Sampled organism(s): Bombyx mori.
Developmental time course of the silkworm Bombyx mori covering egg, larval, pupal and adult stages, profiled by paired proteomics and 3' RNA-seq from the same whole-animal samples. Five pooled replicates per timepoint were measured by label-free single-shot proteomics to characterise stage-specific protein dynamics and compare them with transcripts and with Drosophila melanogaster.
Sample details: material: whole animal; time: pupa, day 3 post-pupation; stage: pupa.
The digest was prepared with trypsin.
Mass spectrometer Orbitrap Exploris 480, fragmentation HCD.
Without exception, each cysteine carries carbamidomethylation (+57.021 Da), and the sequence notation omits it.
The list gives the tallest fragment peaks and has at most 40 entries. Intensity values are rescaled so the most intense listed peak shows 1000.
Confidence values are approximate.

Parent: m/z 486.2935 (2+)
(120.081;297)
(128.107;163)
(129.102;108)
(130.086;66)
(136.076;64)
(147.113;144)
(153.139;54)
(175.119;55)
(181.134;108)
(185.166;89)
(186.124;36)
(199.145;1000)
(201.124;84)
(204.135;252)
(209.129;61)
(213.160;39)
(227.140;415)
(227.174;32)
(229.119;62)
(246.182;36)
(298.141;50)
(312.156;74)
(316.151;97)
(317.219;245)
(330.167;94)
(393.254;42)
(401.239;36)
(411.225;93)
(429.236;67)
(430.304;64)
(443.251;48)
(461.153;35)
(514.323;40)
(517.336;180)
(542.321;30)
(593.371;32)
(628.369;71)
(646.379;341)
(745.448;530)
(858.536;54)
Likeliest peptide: (+42.01)-ALVESLLGK [likely, 80%]
Observed mass: 970.572 Da
Matched peaks:
m/z 147.11: y1
m/z 204.14: y2
m/z 317.22: y3
m/z 430.30: y4
m/z 517.34: y5
m/z 646.38: y6
m/z 745.45: y7
m/z 858.54: y8
m/z 227.14: b2
m/z 129.10: y1-H2O
m/z 130.09: y1-NH3
m/z 186.12: y2-H2O
m/z 628.37: y6-H2O
m/z 209.13: b2-H2O
m/z 199.15: a2
m/z 185.17: LV-CO internal
m/z 201.12: SL internal
m/z 213.16: LV internal
m/z 227.17: LL internal
m/z 229.12: VE internal
m/z 298.14: VES-H2O internal
m/z 312.16: ESL-H2O internal
m/z 316.15: VES internal
m/z 330.17: ESL internal
m/z 429.24: LVES internal
m/z 443.25: ESLL internal